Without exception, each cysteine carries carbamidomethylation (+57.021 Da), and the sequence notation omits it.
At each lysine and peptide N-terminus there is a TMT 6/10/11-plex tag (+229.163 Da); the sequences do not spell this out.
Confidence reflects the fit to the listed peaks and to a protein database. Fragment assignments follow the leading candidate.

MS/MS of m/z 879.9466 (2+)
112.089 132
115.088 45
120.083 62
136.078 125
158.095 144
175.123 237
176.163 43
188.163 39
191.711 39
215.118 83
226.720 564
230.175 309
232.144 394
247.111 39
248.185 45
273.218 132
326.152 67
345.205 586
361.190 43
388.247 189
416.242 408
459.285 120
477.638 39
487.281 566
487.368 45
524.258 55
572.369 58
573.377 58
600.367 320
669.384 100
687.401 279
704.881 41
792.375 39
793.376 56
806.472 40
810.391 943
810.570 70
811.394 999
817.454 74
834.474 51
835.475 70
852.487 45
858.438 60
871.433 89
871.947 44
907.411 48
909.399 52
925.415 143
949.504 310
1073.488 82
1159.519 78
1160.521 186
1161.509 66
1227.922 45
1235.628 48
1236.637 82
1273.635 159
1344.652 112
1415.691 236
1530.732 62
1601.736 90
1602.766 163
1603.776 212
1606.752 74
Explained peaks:
- y1, 175.123
- y2, 232.144
- y3, 361.190
- y4, 524.258
- y7, 810.391
- y8, 925.415
- y10, 1159.519
- b1, 345.205
- b2, 416.242
- b3, 487.281
- b4, 600.367
- b5, 687.401
- b6, 834.474
- b7, 949.504
- b10, 1235.628
- y1-NH3, 158.095
- y2-NH3, 215.118
- y7-H2O, 792.375
- y8-H2O, 907.411
- b5-H2O, 669.384
- a2, 388.247
- a3, 459.285
- a4, 572.369
- a6, 806.472
- parent-NH3^2, 871.433
- R-NH3 immonium, 112.089
- F immonium, 120.083
- Y immonium, 136.078
- whole tag, 230.175
- parent-NH3^2 isotope, 871.947
Sequence: DAALSFN(deam)GTQYEGR
Reliability: 99%
Molecular formula: C73[13C]4H116N19[15N]O27
Calculated monoisotopic mass: 1757.8423 Da
Bonds covered: 11 of 13

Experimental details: Source species: Arabidopsis thaliana. Recorded for this sample: material: whole seedlings. The proteins were cleaved with trypsin. Setup: Q Exactive, HCD.